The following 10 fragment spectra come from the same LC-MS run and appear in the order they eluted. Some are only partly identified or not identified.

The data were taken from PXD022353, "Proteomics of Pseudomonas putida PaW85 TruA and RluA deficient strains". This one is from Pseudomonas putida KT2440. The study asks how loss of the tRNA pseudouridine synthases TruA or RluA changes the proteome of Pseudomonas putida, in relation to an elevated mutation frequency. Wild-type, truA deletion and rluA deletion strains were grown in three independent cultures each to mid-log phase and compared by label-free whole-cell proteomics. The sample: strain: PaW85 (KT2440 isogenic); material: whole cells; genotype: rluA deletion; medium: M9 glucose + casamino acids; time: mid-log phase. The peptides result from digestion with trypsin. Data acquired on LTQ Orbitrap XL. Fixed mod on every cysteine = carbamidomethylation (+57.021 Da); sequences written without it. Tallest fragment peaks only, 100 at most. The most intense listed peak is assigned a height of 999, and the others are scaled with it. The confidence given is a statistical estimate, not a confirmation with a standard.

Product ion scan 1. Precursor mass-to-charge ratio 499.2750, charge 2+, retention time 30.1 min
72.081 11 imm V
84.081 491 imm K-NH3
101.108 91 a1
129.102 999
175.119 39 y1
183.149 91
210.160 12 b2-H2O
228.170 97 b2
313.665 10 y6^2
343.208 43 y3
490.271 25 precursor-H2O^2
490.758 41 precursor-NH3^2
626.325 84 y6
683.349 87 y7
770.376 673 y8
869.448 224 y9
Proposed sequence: KVSGPGEAPR, probability 99%

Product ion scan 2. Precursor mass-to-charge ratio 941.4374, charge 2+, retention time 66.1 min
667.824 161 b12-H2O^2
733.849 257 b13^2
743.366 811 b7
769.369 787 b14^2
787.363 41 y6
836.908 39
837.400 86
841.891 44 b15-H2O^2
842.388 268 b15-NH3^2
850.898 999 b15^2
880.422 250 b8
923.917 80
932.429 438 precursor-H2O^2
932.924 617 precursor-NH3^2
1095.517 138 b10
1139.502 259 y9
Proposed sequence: GVRDVTDHSQKENAYY, probability 90%

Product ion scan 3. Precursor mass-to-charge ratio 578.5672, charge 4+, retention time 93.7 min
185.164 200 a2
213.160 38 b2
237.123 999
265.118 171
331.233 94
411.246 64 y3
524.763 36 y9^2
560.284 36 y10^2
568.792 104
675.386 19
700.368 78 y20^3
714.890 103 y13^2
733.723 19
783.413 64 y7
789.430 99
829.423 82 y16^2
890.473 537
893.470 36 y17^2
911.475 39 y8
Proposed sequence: IVEAIKGGDPLVAHQASVDHVR, probability 90%

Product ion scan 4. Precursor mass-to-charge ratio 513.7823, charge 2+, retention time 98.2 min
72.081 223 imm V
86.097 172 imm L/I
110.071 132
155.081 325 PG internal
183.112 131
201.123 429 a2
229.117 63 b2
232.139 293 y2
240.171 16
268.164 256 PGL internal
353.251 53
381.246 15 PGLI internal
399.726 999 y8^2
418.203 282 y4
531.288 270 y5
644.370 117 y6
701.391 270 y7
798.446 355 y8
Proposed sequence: EVPGLIADGR, probability 99%

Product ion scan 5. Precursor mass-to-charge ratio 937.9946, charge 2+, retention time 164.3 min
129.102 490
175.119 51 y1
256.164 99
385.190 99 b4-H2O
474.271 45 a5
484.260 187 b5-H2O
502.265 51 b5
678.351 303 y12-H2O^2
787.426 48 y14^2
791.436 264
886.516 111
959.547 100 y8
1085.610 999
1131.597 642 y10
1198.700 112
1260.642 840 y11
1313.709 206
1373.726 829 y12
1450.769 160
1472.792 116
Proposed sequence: LGMTVIEGDVEISKLDR, probability 90%
Likely also present: ALAVAHDIPVFQPQTLR, 2+, precursor 938.52. Ions: b3 256.164, b8 791.436, y9 1085.610, y10 1198.700, y12 1450.769

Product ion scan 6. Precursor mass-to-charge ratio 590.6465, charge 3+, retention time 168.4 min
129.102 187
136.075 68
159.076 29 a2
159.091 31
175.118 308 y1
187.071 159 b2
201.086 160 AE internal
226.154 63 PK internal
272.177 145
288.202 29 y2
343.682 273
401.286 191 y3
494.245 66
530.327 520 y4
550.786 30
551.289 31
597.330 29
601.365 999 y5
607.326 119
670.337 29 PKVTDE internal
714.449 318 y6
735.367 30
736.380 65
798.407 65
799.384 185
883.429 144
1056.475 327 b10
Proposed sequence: ADAPKVTDEELAELIR, probability 99%

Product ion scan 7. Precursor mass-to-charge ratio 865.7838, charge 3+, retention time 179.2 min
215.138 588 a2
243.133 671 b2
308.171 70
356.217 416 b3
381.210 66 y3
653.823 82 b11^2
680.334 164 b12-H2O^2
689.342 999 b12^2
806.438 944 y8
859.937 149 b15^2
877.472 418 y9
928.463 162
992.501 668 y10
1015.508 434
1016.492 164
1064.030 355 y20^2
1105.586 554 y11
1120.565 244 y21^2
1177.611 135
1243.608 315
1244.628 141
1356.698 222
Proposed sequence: ELLLAAYHEHEAILDAPAASVSFK, probability 90%

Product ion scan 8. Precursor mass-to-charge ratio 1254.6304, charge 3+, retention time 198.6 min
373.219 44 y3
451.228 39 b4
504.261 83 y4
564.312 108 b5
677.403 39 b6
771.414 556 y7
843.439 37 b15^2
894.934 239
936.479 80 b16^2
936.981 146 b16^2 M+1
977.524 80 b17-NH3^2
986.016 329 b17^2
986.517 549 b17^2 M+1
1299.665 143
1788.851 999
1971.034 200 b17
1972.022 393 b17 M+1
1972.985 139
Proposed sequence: LAHELLADLHKETVDWVPNYDGTEMIPAVMPTR, probability 90%

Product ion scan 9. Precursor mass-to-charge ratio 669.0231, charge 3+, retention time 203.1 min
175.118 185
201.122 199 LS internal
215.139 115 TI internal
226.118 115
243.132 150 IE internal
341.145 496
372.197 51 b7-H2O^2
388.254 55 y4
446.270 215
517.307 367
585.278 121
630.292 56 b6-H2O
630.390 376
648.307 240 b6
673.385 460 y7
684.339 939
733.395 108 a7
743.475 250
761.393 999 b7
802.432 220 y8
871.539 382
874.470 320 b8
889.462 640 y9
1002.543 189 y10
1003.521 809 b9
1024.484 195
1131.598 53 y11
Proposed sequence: RGFDATIIELSEGEVAGIK, probability 90%

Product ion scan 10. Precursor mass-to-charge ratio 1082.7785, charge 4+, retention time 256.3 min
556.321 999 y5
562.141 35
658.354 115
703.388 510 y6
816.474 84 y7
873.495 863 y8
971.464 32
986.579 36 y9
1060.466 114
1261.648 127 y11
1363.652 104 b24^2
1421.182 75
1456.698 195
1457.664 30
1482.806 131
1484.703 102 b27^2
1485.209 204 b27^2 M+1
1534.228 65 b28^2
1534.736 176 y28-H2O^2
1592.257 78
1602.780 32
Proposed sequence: EVSQDRPFLGICVGMQALLEHSEENAGVDCIGLFPGQVR, probability 60%